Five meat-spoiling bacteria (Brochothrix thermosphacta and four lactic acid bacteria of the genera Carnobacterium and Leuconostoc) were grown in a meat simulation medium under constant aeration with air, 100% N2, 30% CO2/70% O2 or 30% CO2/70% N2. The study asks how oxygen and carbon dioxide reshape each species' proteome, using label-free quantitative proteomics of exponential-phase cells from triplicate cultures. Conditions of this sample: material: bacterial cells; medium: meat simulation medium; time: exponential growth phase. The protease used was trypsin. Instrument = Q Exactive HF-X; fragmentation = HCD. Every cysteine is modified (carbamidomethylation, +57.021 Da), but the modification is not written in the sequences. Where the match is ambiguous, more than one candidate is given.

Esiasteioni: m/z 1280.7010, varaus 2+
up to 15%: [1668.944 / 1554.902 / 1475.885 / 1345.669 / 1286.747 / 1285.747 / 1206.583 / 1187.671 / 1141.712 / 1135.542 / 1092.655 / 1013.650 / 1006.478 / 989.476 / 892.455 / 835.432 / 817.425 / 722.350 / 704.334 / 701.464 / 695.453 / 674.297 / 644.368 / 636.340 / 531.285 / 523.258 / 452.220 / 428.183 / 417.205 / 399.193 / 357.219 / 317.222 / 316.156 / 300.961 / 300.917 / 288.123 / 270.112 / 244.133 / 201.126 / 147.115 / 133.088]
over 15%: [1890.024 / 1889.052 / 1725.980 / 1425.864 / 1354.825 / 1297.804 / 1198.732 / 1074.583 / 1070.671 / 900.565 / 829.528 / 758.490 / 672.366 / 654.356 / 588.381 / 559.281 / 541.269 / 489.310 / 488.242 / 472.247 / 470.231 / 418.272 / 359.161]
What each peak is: {"147.12": "y1 +K", "317.22": "y3 +GL", "418.27": "y4 +T", "489.31": "y5 +A", "588.38": "y6 +V", "701.46": "y7 +L", "758.49": "y8 +G", "829.53": "y9 +A", "900.57": "y10 +A", "1013.65": "y11 +I", "1070.67": "y12 +G", "1141.71": "y13 +A", "1198.73": "y14 +G", "1297.80": "y15 +V", "1354.83": "y16 +G", "1425.86": "y17 +A", "1554.90": "y18 +E", "1668.94": "y19 +N", "1725.98": "y20 +G", "1889.05": "y21 +Y", "201.13": "b2 +SI", "316.16": "b3 +D", "417.21": "b4 +T", "488.24": "b5 +A", "559.28": "b6 +A", "672.37": "b7 +I", "835.43": "b8 +Y", "892.46": "b9 +G", "1135.54": "b11 +NE", "1206.58": "b12 +A", "399.19": "b4-H2O", "470.23": "b5-H2O", "541.27": "b6-H2O", "654.36": "b7-H2O", "817.43": "b8-H2O", "989.48": "b10-NH3", "531.29": "a6", "644.37": "a7", "244.13": "int. TAA", "270.11": "int. DTA-H2O", "288.12": "int. DTA", "357.22": "int. TAAI", "359.16": "int. DTAA"}
Peptide call: SIDTAAIYGNEAGVGAGIAAGLVATGLK
Match probability: 99%
Could also be: none
Calculated monoisotopic mass: 2559.3544 Da
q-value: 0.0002
Species: Brochothrix thermosphacta
Observed mass: 2559.387 Da